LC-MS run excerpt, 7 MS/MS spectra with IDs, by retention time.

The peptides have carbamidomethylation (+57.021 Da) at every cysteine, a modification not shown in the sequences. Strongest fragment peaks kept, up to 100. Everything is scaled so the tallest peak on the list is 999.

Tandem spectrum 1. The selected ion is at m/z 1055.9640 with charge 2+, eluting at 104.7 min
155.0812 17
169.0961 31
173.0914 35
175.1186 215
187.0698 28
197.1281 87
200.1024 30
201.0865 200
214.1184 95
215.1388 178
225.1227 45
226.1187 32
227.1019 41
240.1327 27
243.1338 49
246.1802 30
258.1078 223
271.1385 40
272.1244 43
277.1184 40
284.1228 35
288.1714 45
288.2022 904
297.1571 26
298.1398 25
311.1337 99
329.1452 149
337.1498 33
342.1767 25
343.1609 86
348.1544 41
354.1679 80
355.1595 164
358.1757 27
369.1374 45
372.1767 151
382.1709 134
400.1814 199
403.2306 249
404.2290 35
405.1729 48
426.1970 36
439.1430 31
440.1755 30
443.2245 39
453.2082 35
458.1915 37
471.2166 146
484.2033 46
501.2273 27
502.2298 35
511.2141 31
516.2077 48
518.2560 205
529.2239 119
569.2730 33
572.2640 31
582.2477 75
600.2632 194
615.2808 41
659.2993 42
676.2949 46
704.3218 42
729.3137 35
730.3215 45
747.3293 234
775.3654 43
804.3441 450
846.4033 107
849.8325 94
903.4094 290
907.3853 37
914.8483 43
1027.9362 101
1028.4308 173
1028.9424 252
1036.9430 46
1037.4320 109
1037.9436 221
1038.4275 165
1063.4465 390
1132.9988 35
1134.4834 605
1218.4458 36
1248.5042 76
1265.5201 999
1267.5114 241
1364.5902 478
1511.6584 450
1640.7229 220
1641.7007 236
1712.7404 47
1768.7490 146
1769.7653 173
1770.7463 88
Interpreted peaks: y1 at 175.1186; y2 at 288.2022; y3 at 403.2306; y4 at 518.2560; y7 at 804.3441; y8 at 903.4094; y9 at 1063.4465; y10 at 1134.4834; y11 at 1265.5201; y13 at 1511.6584; y16 at 1768.7490; b3 at 214.1184; b4 at 343.1609; b5 at 400.1814; b6 at 471.2166; b7 at 600.2632; b8 at 747.3293; b9 at 846.4033; b14 at 1364.5902; y4-NH3 at 501.2273; y11-NH3 at 1248.5042; b5-H2O at 382.1709; b6-H2O at 453.2082; b7-H2O at 582.2477; b8-H2O at 729.3137; a6 at 443.2245; a7 at 572.2640; int. AE-CO at 173.0914; int. EG at 187.0698; int. AE at 201.0865; int. AEG at 258.1078; int. VGN at 271.1385; int. AAE at 272.1244; int. EF at 277.1184; int. AAEG at 329.1452; int. AEF at 348.1544; int. GAEF at 405.1729; y16+i at 1769.7653
Call: AAAEGAEFVMACVGNDDDLR (99%)
Measured neutral mass: 2109.913 Da

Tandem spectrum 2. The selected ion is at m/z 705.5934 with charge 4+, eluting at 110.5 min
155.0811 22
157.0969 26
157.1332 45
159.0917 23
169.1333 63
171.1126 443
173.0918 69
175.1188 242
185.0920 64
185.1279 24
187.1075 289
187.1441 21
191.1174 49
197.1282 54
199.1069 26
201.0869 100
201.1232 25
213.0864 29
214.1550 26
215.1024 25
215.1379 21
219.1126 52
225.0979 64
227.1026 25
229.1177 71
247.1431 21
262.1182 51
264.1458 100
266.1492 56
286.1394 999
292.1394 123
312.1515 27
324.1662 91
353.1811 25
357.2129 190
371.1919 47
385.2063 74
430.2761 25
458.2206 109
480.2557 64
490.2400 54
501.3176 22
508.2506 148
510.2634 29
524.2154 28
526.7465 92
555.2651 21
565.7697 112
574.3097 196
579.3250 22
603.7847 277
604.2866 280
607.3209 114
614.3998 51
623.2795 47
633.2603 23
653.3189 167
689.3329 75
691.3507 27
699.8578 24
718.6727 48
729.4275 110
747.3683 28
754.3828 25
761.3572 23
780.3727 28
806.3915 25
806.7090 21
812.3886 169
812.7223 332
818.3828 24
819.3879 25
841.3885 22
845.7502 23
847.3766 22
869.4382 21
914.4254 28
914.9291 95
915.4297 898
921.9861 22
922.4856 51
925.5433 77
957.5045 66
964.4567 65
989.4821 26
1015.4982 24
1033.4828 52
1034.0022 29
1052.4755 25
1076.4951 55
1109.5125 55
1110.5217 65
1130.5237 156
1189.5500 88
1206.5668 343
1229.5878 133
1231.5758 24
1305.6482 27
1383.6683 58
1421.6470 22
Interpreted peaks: y1 at 175.1188; y4 at 574.3097; y5 at 689.3329; y6 at 818.3828; y7 at 915.4297; y7²⁺ at 458.2206; y8²⁺ at 526.7465; y9 at 1109.5125; y9²⁺ at 555.2651; y10 at 1206.5668; y10²⁺ at 603.7847; y11 at 1305.6482; y11²⁺ at 653.3189; y14²⁺ at 841.3885; y15²⁺ at 914.9291; y16²⁺ at 964.4567; y18²⁺ at 1076.4951; y21³⁺ at 812.3886; b2 at 171.1126; b3 at 286.1394; b4 at 385.2063; y10-NH3 at 1189.5500; b13-H2O²⁺ at 691.3507; a4 at 357.2129; int. PG at 155.0811; int. PS-CO at 157.0969; int. VP-CO at 169.1333; int. PS at 185.0920; int. SV at 187.1075; int. VP at 197.1282; int. PE-CO at 199.1069; int. LD-CO at 201.1232; int. DV at 215.1024; int. SH at 225.0979; int. PE at 227.1026; int. LD at 229.1177; int. VF at 247.1431; int. FN at 262.1182; int. PGH at 292.1394; int. VSH at 324.1662; int. PSVS at 371.1919; int. PSVSH at 508.2506; int. FNFD at 524.2154; int. PSVSHV at 607.3209; int. PGHPED at 633.2603; y10²⁺+i at 604.2866; y21³⁺+i at 812.7223; y6+i at 819.3879; y9+i at 1110.5217
Call: GLDVPSVSHVFNFDVPGHPEDYVHR (99%)
Measured neutral mass: 2818.344 Da

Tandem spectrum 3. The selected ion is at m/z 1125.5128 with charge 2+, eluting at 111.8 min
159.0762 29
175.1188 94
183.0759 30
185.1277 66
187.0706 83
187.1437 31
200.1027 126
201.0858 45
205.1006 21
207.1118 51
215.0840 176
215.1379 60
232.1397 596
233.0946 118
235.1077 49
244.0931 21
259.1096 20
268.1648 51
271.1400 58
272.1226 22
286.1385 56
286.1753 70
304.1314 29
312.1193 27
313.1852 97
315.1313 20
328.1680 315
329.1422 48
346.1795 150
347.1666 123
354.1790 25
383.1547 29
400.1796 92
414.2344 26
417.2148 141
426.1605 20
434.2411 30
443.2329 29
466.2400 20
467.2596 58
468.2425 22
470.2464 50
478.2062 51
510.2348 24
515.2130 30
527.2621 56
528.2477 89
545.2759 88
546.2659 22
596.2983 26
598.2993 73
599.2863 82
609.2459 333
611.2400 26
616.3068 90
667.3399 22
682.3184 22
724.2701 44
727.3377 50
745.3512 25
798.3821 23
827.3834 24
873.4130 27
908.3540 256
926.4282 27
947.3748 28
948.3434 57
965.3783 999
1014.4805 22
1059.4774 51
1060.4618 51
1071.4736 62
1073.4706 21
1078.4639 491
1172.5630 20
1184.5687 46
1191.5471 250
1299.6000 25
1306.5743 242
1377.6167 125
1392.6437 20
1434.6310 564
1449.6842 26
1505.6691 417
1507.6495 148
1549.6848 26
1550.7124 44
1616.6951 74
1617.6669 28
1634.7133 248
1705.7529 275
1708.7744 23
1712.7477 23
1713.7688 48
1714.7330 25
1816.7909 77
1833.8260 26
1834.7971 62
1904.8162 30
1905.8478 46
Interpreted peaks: y1 at 175.1188; y2 at 232.1397; y3 at 347.1666; y4 at 478.2062; y5 at 609.2459; y6 at 724.2701; y8 at 908.3540; y9 at 965.3783; y10 at 1078.4639; y11 at 1191.5471; y12 at 1306.5743; y13 at 1377.6167; y14 at 1434.6310; y15 at 1505.6691; y16 at 1634.7133; y17 at 1705.7529; y18 at 1833.8260; b2 at 233.0946; b3 at 346.1795; b4 at 417.2148; b5 at 545.2759; b6 at 616.3068; b7 at 745.3512; b9 at 873.4130; b11 at 1059.4774; b12 at 1172.5630; y9-H2O at 947.3748; y9-NH3 at 948.3434; y10-H2O at 1060.4618; y16-H2O at 1616.6951; y16-NH3 at 1617.6669; y18-NH3 at 1816.7909; b2-H2O at 215.0840; b3-H2O at 328.1680; b5-H2O at 527.2621; b5-NH3 at 528.2477; b6-H2O at 598.2993; b6-NH3 at 599.2863; b7-H2O at 727.3377; b8-H2O at 798.3821; b10-H2O at 926.4282; a2 at 205.1006; int. AD-CO at 159.0762; int. AE-H2O at 183.0759; int. LA at 185.1277; int. AD at 187.0706; int. TL-CO at 187.1437; int. AQ at 200.1027; int. AE at 201.0858; int. TL at 215.1379; int. GAD at 244.0931; int. IGP at 268.1648; int. AQA at 271.1400; int. AEA at 272.1226; int. TLA at 286.1753; int. LAQ at 313.1852; int. AGAD at 315.1313; int. QAE at 329.1422; int. AQAE at 400.1796; int. TLAQ at 414.2344
Call: MTLAQAEAGADIIGPSDMMDGR (99%)
Measured neutral mass: 2249.011 Da

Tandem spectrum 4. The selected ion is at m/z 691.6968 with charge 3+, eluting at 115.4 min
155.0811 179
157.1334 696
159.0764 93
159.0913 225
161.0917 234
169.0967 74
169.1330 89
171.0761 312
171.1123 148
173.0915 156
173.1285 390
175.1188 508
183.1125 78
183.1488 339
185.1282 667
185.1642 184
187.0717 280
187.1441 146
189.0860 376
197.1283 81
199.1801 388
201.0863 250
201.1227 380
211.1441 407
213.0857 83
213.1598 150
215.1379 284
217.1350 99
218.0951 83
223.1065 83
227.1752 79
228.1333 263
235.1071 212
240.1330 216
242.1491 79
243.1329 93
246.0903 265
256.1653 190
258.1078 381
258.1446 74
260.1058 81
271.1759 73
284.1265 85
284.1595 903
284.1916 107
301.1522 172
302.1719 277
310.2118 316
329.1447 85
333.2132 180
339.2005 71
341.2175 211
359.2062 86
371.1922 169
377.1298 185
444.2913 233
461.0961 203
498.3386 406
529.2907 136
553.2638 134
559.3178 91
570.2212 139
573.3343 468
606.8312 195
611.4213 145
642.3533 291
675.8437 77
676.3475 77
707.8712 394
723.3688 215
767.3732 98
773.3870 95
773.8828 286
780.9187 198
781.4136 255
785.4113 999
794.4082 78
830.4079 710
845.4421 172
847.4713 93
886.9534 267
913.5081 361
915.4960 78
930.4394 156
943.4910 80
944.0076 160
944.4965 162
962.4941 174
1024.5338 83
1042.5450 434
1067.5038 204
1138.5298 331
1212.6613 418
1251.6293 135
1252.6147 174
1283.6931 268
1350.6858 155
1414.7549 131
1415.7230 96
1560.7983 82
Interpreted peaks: y7 at 767.3732; y8 at 930.4394; y9 at 1067.5038; y10 at 1138.5298; y11 at 1251.6293; y12 at 1350.6858; y12²⁺ at 675.8437; y14 at 1560.7983; y14²⁺ at 780.9187; b2 at 185.1282; b3 at 256.1653; a2 at 157.1334; y12²⁺+i at 676.3475; y14²⁺+i at 781.4136
Call: LAAEGAPIVLAHYDFGMGIK (90%)
Measured neutral mass: 2072.069 Da
Probably mixed in: STLINMMAGLEKPDEGVIR (3+), giving y1 at 175.1188; b2 at 189.0860; b3 at 302.1719; y4 at 444.2913; y5 at 573.3343; y7 at 785.4113; y8 at 913.5081; y9 at 1042.5450; y11 at 1212.6613; y12 at 1283.6931

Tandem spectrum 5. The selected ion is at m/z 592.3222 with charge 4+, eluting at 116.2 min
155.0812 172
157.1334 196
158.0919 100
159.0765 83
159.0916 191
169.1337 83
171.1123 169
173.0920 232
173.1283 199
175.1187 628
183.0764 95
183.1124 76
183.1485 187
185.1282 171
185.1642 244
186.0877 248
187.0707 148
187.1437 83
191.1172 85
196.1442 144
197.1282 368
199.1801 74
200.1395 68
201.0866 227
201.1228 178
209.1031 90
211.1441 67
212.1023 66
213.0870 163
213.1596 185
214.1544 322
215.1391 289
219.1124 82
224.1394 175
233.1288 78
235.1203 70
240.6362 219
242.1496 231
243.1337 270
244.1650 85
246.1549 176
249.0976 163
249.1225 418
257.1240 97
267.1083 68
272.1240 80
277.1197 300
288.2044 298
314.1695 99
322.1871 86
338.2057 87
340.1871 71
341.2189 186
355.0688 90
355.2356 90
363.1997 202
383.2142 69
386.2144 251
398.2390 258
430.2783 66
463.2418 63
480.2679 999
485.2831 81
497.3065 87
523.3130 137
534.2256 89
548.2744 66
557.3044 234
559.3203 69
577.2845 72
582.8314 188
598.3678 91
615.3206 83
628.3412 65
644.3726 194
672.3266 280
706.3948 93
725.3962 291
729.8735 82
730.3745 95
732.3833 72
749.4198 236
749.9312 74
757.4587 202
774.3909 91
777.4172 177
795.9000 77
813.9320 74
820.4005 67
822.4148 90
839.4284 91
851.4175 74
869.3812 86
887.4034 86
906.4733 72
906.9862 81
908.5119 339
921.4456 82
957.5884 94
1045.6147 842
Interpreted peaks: y1 at 175.1187; y2 at 246.1549; y3 at 383.2142; y4 at 480.2679; y4²⁺ at 240.6362; y9 at 1045.6147; y9²⁺ at 523.3130; y13²⁺ at 749.4198; y14²⁺ at 813.9320; y16²⁺ at 906.4733; y17³⁺ at 628.3412; b2 at 242.1496; b3 at 355.2356; y1-NH3 at 158.0919; y4-NH3 at 463.2418; y10-H2O²⁺ at 582.8314; b2-H2O at 224.1394; b3-NH3 at 338.2057; b8-H2O at 851.4175; b15-NH3²⁺ at 822.4148; a2 at 214.1544; int. AGQ at 257.1240; int. IEA at 314.1695; int. LAH at 322.1871; int. PIE at 340.1871
Call: QLIEAGQEMLAHPIELLPHAR (99%)
Measured neutral mass: 2365.260 Da

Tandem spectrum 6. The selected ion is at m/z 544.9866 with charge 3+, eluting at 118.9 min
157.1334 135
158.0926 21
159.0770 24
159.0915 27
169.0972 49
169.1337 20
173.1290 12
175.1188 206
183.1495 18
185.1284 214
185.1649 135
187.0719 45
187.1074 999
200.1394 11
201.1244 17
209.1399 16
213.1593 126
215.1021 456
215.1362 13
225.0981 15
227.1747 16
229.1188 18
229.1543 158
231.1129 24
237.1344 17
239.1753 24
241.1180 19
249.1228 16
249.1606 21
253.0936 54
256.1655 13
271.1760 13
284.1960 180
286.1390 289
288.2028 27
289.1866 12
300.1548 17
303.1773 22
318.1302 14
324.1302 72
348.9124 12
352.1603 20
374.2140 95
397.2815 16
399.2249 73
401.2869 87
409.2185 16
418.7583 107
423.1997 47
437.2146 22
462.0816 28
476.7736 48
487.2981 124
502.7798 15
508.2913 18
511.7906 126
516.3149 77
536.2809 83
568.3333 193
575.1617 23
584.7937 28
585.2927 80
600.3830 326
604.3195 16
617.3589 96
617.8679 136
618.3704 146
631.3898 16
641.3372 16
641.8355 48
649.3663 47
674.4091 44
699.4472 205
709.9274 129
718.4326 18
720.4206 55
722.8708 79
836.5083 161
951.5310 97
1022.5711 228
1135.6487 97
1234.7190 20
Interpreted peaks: y1 at 175.1188; y2 at 303.1773; y3 at 374.2140; y4 at 487.2981; y5 at 600.3830; y6 at 699.4472; y7 at 836.5083; y7²⁺ at 418.7583; y8 at 951.5310; y9 at 1022.5711; y9²⁺ at 511.7906; y10 at 1135.6487; y10²⁺ at 568.3333; y11 at 1234.7190; y11²⁺ at 617.8679; y12²⁺ at 674.4091; y13²⁺ at 709.9274; b2 at 215.1021; b3 at 286.1390; b4 at 399.2249; y1-NH3 at 158.0926; y9-H2O²⁺ at 502.7798; a2 at 187.1074; int. AL-CO at 157.1334; int. AD-CO at 159.0770; int. AL at 185.1284; int. LV-CO at 185.1649; int. AD at 187.0719; int. HV-CO at 209.1399; int. LV at 213.1593; int. DH-CO at 225.0981; int. LL at 227.1747; int. HV at 237.1344; int. DH at 253.0936; int. VAL at 284.1960; int. IAD at 300.1548; int. ADH at 324.1302; int. DHV at 352.1603; int. ALVI at 397.2815; int. ADHV at 423.1997; int. IADH at 437.2146; y11²⁺+i at 618.3704
Call: DVALVIADHVLLAQR (99%)
Measured neutral mass: 1631.938 Da

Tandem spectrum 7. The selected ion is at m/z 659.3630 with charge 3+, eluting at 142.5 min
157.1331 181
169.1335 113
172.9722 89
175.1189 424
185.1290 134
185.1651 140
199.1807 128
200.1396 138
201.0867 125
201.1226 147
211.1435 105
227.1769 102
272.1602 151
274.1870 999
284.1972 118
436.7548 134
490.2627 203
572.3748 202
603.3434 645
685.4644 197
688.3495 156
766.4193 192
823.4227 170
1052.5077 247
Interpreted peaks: y1 at 175.1189; y2 at 274.1870; y4 at 490.2627; y5 at 603.3434; y6 at 766.4193; y7 at 823.4227; y9 at 1052.5077; b3 at 272.1602; int. AL-CO at 157.1331; int. AL at 185.1290; int. IL-CO at 199.1807; int. EA at 201.0867; int. IL at 227.1769; int. GIL at 284.1972
Call: TGILEALLLDNGYLTDVR (90%)
Measured neutral mass: 1975.067 Da

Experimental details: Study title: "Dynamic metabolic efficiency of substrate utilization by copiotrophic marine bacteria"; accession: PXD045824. The study covers Alteromonas macleodii and Ruegeria pomeroyi DSS-3. Experimental condition: strain: DSS-3; material: cells; medium: acetate. Proteolysis: trypsin. Acquisition was done on Orbitrap Fusion.